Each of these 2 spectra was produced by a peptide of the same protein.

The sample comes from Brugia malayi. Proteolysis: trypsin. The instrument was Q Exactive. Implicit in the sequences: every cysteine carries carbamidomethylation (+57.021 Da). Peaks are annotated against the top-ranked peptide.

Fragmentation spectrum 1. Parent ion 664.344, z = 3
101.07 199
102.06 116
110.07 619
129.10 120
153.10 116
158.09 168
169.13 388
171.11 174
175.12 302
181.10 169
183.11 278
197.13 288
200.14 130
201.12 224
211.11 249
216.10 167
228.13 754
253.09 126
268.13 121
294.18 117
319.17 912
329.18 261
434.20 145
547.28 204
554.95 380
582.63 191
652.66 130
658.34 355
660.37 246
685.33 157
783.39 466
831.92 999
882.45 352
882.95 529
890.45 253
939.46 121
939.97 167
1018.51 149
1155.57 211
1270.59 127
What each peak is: 175.12 y1 +R; 319.17 y3 +SG; 434.20 y4 +D; 547.28 y5 +I; 660.37 y6 +I; 890.45 y8 +TE; 1018.51 y9 +Q; 1155.57 y10 +H; 1270.59 y11 +D; 685.33 y12 2+ +V; 783.39 y14 2+ +PV; 831.92 y15 2+ +P; 554.95 y15 3+; 882.45 y16 2+ +T; 939.46 y17 2+ +N; 228.13 b2 +IN; 329.18 b3 +T; 158.09 y1-NH3; 211.11 b2-NH3; 200.14 a2; 658.34 parent-H2O 3+; 169.13 internal PV-CO; 197.13 internal PV; 216.10 internal NT; 253.09 internal DH; 294.18 internal PPV; 101.07 immonium Q; 102.06 immonium E; 110.07 immonium H; 882.95 y16 2+ 13C; 939.97 y17 2+ 13C
Best hit: INTPPVVDHQTEIIDSGR
Posterior probability: 99%

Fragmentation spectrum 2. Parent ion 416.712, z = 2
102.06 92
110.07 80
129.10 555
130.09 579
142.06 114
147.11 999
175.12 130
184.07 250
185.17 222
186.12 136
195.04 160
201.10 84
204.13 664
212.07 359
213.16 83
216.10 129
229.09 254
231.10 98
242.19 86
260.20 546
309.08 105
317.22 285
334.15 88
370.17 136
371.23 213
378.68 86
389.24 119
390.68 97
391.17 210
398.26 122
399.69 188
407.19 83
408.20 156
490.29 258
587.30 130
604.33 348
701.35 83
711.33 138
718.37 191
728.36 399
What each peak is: 147.11 y1 +K; 260.20 y2 +I; 389.24 y3 +E; 490.29 y4 +T; 604.33 y5 +N; 718.37 y6 +N; 229.09 b2 +NN; 129.10 y1-H2O; 130.09 y1-NH3; 242.19 y2-H2O; 371.23 y3-H2O; 587.30 y5-NH3; 701.35 y6-NH3; 212.07 b2-NH3; 201.10 a2; 408.20 parent-NH3 2+; 216.10 internal NT; 231.10 internal TE; 102.06 immonium E
Best hit: NNNTEIK
Posterior probability: 99%

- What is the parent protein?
  Bm11058 (Bm11058, A0A0K0IQH3).

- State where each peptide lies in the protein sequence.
  NNNTEIK (130-136), INTPPVVDHQTEIIDSGR (153-170).

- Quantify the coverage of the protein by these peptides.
  Together they cover 25 out of 269 residues (9%).